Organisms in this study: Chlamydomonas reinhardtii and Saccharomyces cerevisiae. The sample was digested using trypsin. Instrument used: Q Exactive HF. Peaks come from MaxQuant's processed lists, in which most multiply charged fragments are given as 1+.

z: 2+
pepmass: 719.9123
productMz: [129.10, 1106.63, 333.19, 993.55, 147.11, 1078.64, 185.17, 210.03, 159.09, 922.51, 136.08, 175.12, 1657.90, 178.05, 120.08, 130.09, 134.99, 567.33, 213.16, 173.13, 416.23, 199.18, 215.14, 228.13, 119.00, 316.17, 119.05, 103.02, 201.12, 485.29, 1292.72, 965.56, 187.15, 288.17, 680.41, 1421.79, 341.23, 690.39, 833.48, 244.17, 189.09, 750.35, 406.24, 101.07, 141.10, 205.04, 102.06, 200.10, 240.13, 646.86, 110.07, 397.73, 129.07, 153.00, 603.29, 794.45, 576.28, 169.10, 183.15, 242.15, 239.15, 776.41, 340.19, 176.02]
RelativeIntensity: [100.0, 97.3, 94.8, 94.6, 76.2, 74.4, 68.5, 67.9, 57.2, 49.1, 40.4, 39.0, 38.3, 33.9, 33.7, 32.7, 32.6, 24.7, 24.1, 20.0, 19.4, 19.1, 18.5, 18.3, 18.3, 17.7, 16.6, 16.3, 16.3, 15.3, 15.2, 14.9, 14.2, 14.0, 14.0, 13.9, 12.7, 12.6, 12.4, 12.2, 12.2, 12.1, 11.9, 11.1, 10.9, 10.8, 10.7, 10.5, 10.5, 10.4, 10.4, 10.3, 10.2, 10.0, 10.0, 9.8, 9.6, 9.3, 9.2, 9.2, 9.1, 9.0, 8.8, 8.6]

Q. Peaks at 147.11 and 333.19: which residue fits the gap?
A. The separation is 186.08, consistent with tryptophan (W) at residue mass 186.08.

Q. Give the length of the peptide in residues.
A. A total of 12 residues.

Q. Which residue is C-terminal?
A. K = lysine.

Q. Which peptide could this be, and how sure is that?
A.
1. RLAPELNQAIWK: high, 99%

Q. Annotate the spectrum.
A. 147.11 y1; 333.19 y2; 341.23 b3; 567.33 b5; 680.41 b6; 794.45 b7; 397.73 b7(2+); 922.51 b8; 993.55 b9; 1106.63 b10; 1292.72 b11; 646.86 b11(2+); 129.10 y1-H2O; 130.09 y1-NH3; 316.17 y2-NH3; 965.56 a9; 1078.64 a10; 340.19 internal PEL; 101.07 Q immonium; 102.06 E immonium; 159.09 W immonium